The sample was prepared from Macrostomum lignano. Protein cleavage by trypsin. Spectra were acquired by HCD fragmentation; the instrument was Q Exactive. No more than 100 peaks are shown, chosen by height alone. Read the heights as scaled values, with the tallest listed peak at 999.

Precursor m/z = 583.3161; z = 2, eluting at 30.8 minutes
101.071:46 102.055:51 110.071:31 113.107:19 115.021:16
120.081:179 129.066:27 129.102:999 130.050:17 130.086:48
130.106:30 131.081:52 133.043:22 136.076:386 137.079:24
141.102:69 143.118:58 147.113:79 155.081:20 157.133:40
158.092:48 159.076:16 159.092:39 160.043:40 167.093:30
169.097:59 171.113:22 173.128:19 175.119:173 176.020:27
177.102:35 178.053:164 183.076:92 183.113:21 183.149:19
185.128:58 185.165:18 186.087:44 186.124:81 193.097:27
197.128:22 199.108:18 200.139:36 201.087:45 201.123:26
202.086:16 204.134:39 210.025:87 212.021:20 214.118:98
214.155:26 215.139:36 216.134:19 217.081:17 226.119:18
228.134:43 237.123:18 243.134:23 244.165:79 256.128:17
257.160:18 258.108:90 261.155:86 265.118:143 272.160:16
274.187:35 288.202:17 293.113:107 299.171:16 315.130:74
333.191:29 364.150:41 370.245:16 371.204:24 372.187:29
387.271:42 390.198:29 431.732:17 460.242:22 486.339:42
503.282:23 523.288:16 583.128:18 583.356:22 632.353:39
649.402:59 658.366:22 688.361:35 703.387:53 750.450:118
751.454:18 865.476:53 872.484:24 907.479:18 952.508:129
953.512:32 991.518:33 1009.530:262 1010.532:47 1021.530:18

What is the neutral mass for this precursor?
That works out to 1164.618 Da: (m/z − 1.00728) × 2.

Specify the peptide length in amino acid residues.
The peptide has 10 residues.

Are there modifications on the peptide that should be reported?
Yes. To report: carbamidomethylation on the N-terminus.

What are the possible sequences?
[+57.0215]-VGSDTYVLVR, probability 85%

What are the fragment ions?
175.119 = y1, 274.187 = y2, 387.271 = y3, 486.339 = y4, 649.402 = y5, 750.450 = y6, 865.476 = y7, 952.508 = y8, 1009.530 = y9, 214.118 = b2, 158.092 = y1-NH3, 257.160 = y2-NH3, 370.245 = y3-NH3, 129.102 = a1, 186.124 = a2, 217.081 = int DT, 237.123 = int TY-CO, 265.118 = int TY, 136.076 = imm. Y, 130.106 = a1 isotope, 137.079 = imm. Y isotope, 751.454 = y6 isotope, 953.512 = y8 isotope, 1010.532 = y9 isotope

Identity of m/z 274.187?
m/z 274.187: y2, the last 2 residues (VR), charge 1+.

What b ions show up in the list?
b2.

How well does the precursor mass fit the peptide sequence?
With a calculated m/z of 583.3142, the error comes to +3.2 ppm.

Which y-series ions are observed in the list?
y1, y2, y3, y4, y5, y6, y7, y8 and y9.